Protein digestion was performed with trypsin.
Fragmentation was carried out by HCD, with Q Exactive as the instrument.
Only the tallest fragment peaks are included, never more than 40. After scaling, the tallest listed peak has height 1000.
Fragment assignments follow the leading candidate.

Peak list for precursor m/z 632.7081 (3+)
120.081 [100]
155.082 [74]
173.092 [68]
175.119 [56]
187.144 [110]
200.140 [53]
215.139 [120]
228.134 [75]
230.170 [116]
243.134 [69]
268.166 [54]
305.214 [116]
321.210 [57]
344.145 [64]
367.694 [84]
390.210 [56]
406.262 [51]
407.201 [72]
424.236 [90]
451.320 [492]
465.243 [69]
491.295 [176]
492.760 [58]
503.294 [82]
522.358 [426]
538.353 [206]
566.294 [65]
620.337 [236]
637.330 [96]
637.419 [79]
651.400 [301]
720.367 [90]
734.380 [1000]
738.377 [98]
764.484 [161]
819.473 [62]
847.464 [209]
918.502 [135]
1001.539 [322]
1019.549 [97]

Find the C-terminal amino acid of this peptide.
K, lysine.

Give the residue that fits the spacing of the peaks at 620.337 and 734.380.
Peak-to-peak difference 114.043; matches asparagine (N), residue mass 114.043.

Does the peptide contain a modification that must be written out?
Yes. Modification(s): a TMTpro tag on the N-terminus and a TMTpro tag on K11.

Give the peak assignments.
{"y_1": 451.320, "y_2": 522.358, "y_3": 651.400, "y_4": 764.484, "b_1": 491.295, "b_2": 620.337, "b_3": 734.380, "b_4": 847.464, "b_5": 918.502, "b_6": 1019.549, "b_6-H2O": 1001.539, "a_4": 819.473, "internal AT-H2O": 155.082, "internal AT": 173.092, "internal TI-CO": 187.144, "internal NI-CO": 200.140, "internal TI": 215.139, "internal NI": 228.134, "internal LE": 243.134, "tag ion": 305.214}

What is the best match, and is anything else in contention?
[TMTpro]-WENIATILEAK[TMTpro]
Probability correct: 0.99

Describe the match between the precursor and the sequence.
By calculation the m/z is 632.7077, which means an error of +0.6 ppm.

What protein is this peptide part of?
Chromosome-associated kinesin KIF4A (KIF4A, O95239), residues 854 to 864; number of other genes with the same peptide: 1.